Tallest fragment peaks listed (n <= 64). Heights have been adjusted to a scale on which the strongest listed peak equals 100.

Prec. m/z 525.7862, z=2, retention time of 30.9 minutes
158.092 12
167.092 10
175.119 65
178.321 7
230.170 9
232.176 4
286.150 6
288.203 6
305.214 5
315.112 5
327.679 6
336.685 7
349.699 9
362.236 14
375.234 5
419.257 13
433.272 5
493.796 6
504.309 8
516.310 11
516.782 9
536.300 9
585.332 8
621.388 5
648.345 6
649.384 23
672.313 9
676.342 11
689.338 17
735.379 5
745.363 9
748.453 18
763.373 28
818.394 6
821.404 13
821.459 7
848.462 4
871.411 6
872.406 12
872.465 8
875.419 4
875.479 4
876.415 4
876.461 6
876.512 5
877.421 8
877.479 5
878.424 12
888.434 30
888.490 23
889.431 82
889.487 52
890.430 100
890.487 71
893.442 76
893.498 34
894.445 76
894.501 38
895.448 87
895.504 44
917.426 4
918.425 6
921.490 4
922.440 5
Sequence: [TMTpro]-GPGC[Carbamidomethyl]SLR (confidence 0.95)
Modified residues: a TMTpro tag on the N-terminus and carbamidomethylation on C4
Mass error: -3.2 ppm
Intensity explained: 18%
Cleavages seen: 5 of 6
Measured neutral mass: 1049.558 Da
Identified fragments:
158.092 12 y1-NH3
167.092 10 n/a
175.119 65 y1
178.321 7 n/a
230.170 9 n/a
232.176 4 n/a
286.150 6 n/a
288.203 6 y2
305.214 5 tag ion
315.112 5 n/a
327.679 6 n/a
336.685 7 n/a
349.699 9 n/a
362.236 14 b1
375.234 5 y3
419.257 13 n/a
433.272 5 n/a
493.796 6 n/a
504.309 8 n/a
516.310 11 b3
516.782 9 precursor-H2O++
536.300 9 n/a
585.332 8 n/a
621.388 5 n/a
648.345 6 a4
649.384 23 n/a
672.313 9 y6-NH3
676.342 11 b4
689.338 17 y6
735.379 5 a5
745.363 9 b5-H2O
748.453 18 n/a
763.373 28 b5
818.394 6 n/a
821.404 13 n/a
821.459 7 n/a
848.462 4 a6
871.411 6 n/a
872.406 12 n/a
872.465 8 n/a
875.419 4 n/a
875.479 4 n/a
876.415 4 n/a
876.461 6 b6
876.512 5 n/a
877.421 8 n/a
877.479 5 n/a
878.424 12 n/a
888.434 30 n/a
888.490 23 n/a
889.431 82 n/a
889.487 52 n/a
890.430 100 n/a
890.487 71 n/a
893.442 76 n/a
893.498 34 n/a
894.445 76 n/a
894.501 38 n/a
895.448 87 n/a
895.504 44 n/a
917.426 4 n/a
918.425 6 n/a
921.490 4 n/a
922.440 5 n/a

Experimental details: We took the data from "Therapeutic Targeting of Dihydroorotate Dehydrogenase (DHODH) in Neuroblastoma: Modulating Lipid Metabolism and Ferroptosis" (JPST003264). Sample: Homo sapiens. Conditions of this sample: strain: SK-N-BE(2)C; material: cells; medium: DMEM with 10% fetal bovine serum; mixed conditions: Regorafenib vs DMSO vehicle, DHODH shRNA knockdown vs LacZ control; fraction: fraction 7. Digestion enzyme: trypsin. Spectra from Orbitrap Fusion Lumos, fragmentation method HCD.